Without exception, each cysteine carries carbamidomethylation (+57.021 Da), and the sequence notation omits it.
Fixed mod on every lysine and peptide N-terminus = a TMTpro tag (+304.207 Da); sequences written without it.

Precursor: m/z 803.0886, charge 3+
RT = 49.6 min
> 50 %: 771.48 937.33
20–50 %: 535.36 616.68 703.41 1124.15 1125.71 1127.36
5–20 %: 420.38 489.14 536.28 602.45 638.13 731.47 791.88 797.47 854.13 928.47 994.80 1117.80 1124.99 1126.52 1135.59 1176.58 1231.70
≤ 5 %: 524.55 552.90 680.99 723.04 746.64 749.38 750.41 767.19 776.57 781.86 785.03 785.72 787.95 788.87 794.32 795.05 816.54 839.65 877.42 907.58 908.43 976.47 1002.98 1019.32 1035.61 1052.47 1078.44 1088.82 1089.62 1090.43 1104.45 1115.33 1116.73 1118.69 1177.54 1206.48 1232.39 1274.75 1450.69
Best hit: DDPVANMEPVQGENKR
P(correct): 99%
Mass error: -0.8 ppm | Explained intensity: 45% | Cleavages seen: 8 of 15 | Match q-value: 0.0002 | Source protein: Dynein axonemal assembly factor 10 (DNAAF10, Q96MX6) | Position in protein: 150-165 | Species: Homo sapiens | Precursor neutral mass: 2406.244 Da
What each peak is: y5 (907.58) | y6 (1035.61) | y8 (1231.70) | y8 2+ (616.68) | y9 2+ (680.99) | y10 2+ (746.64) | y14 2+ (937.33) | y15 2+ (994.80) | b1 (420.38) | b2 (535.36) | b4 (731.47) | b8 (1176.58) | y7-H2O (1116.73) | a4 (703.41) | precursor-H2O 3+ (797.47) | b2 isotope (536.28) | b8 isotope (1177.54)

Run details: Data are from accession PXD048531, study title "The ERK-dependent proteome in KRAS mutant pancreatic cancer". Species sampled: Homo sapiens. Experimental condition: material: cultured cells; health: pancreatic ductal adenocarcinoma (KRAS mutant); extract: total peptides (global proteome); multiplexed conditions: SCH772984 1 uM vs vehicle (DMSO), 1 h and 24 h; fraction: 8. Proteins were digested with trypsin. Run on Orbitrap Fusion Lumos, fragmented with CID. The fragment scans are low resolution (about ±0.5 m/z).